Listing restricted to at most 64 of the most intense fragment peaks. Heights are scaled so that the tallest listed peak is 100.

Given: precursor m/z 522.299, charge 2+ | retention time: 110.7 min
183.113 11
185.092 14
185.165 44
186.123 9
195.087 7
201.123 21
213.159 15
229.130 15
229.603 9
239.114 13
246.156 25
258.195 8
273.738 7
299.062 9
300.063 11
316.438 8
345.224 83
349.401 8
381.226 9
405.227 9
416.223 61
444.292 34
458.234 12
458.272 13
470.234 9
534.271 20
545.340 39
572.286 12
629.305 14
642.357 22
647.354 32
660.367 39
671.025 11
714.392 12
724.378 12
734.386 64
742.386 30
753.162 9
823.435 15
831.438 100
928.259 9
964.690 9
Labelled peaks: 405.227 y3 +MVR, 534.271 y4 +E, 647.354 y5 +L, 734.386 y6 +S, 831.438 y7 +P, 416.223 y7²⁺, 213.159 b2 +IV, 185.165 a2
Rank 1: IVPSLEMVR
Confidence in the match: 0.99
Explained intensity: 38%
Bonds covered: 5 of 8
Stretches of unproven order: I1-V2, M7-R9
Looks chimeric with: GLTHYGLYDTVVAR (3+), giving 246.156 y2, 345.224 y3, 444.292 y4, 545.340 y5, 572.286 b5, 629.305 b6, 660.367 y6, 742.386 b7, 823.435 y7

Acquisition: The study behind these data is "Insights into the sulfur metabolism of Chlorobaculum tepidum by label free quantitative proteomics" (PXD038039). Taxon: Chlorobaculum tepidum TLS. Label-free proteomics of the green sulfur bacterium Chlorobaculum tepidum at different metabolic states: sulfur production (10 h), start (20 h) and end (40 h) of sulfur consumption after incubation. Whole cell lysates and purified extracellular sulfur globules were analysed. Conditions of this sample: material: whole cell lysate; time: 20 hours post incubation. Enzyme used for proteolysis: trypsin. Fragmentation was carried out by HCD.